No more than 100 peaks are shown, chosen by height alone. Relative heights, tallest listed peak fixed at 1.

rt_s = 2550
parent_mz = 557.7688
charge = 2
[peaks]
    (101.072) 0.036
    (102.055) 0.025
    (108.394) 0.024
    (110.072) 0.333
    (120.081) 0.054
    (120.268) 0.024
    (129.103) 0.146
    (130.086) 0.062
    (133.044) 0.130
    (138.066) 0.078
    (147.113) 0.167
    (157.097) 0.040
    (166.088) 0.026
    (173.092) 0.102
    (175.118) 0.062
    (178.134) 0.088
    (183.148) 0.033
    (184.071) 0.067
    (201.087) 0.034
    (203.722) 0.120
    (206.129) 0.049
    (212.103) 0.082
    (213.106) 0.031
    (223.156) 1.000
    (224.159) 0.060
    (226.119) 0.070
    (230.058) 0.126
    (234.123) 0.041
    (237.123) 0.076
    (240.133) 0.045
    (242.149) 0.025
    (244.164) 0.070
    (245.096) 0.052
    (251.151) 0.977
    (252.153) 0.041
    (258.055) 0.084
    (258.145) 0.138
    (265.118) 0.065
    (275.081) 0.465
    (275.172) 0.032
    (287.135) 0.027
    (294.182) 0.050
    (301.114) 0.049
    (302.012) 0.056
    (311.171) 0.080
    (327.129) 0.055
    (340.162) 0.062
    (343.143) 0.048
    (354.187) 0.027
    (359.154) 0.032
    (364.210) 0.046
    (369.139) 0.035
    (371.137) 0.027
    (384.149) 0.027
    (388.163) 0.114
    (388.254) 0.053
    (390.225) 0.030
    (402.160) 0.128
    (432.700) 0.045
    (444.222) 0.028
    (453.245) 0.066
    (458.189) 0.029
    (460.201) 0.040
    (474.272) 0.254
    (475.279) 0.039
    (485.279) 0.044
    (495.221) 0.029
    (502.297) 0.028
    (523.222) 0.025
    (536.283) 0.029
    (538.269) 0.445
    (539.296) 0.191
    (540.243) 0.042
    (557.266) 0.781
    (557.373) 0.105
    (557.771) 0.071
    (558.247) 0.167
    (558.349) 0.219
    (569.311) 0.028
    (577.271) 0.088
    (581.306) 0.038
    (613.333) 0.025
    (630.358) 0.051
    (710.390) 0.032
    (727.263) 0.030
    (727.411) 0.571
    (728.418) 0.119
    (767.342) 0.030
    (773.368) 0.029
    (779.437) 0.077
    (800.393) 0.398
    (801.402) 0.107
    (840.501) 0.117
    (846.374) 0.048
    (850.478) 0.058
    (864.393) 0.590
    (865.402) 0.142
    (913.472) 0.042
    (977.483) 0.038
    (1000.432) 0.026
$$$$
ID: HLPNDPM(+15.99)FK 90%
PTMs: oxidation on M7; Molecular formula: C50H75N13O14S; Intensity explained: 47%; Bonds covered: 6 of 8; From protein: Citrate synthase, mitochondrial (CS, O75390); Taxon: Homo sapiens
Annotated peaks: H immonium at 110.072 | F immonium at 120.081 | y1-H2O at 129.103 | y1-NH3 at 130.086 | y1 at 147.113 | int(PN) at 212.103 | int(PN) M+1 at 213.106 | a2 at 223.156 | a2 M+1 at 224.159 | int(PM(+15.99)) at 245.096 | b2 at 251.151 | b2 M+1 at 252.153 | y2 at 294.182 | int(PND) at 327.129 | y7++ at 432.700 | y4-CH4SO at 474.272 | y4-CH4SO M+1 at 475.279 | y4 at 538.269 | precursor++ at 557.771 | b5 at 577.271 | y6 at 767.342 | y7-CH4SO at 800.393 | y7-CH4SO M+1 at 801.402 | y7-H2O at 846.374 | y7 at 864.393 | y7 M+1 at 865.402 | y8 at 977.483
Likely also present: C(+57.02)NLPQNLQK/2 at m/z 557.79, with b2 at 275.081 | y2 at 275.172 | b3 at 388.163 | y3 at 388.254 | y4 at 502.297 | y5 at 630.358 | y6 at 727.411 | y7 at 840.501

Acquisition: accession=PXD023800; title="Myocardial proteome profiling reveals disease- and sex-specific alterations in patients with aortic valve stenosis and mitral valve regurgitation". Material from Homo sapiens was analysed. Left ventricular myocardial biopsies from patients with aortic valve stenosis, mitral valve regurgitation and healthy donor hearts were profiled by label-free proteomics to find disease- and sex-specific protein changes. Individual samples were measured on an Orbitrap Fusion, and a pooled reference peptide mix from all groups was measured on a Q Exactive HF-X. The sample: run type: pooled QC; method: Q Exactive HF-X, label-free data-dependent acquisition, unfractionated. Cleavage enzyme: trypsin. Fragmentation: HCD.